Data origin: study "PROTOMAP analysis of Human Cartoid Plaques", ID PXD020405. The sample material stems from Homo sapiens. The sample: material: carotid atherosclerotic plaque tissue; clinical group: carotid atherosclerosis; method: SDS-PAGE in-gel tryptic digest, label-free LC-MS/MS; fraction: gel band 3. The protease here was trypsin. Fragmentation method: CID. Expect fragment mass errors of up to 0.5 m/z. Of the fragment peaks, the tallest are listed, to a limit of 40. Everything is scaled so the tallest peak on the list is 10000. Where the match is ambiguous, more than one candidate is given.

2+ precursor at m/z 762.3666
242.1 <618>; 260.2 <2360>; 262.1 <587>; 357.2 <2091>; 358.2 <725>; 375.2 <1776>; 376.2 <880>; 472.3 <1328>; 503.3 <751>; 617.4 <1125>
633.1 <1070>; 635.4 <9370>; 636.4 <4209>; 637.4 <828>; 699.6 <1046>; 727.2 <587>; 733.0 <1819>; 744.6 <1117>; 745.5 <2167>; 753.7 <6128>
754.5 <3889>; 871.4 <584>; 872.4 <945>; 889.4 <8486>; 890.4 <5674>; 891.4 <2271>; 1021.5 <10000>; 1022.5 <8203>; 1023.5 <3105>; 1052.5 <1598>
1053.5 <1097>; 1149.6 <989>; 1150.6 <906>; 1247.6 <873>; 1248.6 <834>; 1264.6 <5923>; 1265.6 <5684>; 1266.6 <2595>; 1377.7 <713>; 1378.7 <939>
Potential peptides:
1. C(+57.02)TLKPC(+71.04)DYPDIK (0.70)
Measured neutral mass: 1522.719 Da
Annotation:
mz,ion
242.1,y2-H2O
260.2,y2
262.1,b2
357.2,b3-H2O
375.2,b3 or y3
472.3,y4
503.3,b4
617.4,y5-H2O
633.1,b10++
635.4,y5
636.4,y5 isotope
753.7,precursor-H2O++
871.4,b7-H2O
872.4,b7-NH3
889.4,b7
890.4,b7 isotope
1021.5,y8
1022.5,y8 isotope
1052.5,b8
1053.5,b8 isotope
1149.6,y9
1150.6,y9 isotope
1264.6,b10
1265.6,b10 isotope
1377.7,b11